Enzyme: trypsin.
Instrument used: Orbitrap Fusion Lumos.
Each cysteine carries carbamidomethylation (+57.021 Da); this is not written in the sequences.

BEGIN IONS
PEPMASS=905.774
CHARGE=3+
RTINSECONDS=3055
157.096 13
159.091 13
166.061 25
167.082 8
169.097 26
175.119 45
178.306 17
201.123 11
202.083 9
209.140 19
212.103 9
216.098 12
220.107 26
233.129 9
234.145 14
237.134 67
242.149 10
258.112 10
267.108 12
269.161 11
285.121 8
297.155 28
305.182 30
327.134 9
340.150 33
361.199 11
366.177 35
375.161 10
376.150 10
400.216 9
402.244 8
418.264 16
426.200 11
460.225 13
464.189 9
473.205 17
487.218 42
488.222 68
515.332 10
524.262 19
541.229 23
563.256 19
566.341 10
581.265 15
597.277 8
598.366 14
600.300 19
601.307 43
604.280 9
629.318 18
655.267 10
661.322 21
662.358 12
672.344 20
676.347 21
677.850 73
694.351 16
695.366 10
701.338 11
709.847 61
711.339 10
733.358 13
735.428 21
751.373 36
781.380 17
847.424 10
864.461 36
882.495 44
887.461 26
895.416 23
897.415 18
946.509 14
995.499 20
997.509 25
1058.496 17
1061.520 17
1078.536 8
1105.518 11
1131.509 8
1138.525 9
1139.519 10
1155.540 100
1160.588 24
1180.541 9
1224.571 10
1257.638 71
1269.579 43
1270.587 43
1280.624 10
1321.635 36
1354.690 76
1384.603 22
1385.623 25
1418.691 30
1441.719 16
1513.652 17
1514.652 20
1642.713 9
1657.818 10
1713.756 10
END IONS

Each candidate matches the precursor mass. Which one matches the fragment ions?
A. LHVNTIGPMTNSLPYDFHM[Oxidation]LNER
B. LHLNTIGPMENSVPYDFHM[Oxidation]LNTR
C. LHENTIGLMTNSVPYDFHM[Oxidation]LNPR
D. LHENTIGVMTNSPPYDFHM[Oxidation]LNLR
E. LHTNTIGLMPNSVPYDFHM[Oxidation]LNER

D
Compare the matched b and y ions: 2 for A, 1 for B, 1 for C, 13 for D and 1 for E.

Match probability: 0.99
Peak identities: [(175.119, "y1"), (400.216, "y6^2+"), (402.244, "y3"), (515.332, "y4"), (598.366, "y5-64"), (604.280, "y9-17^2+"), (629.318, "y10-64^2+"), (661.322, "y10^2+"), (662.358, "y5"), (677.850, "y11-64^2+"), (701.338, "y11-17^2+"), (709.847, "y11^2+"), (735.428, "y6-64"), (847.424, "b8-17"), (864.461, "b8"), (882.495, "y7-64"), (995.499, "b9"), (1061.520, "y8"), (1078.536, "b10-18"), (1160.588, "y9-64"), (1224.571, "y9"), (1257.638, "y10-64"), (1321.635, "y10"), (1354.690, "y11-64"), (1418.691, "y11"), (1441.719, "y12-64")]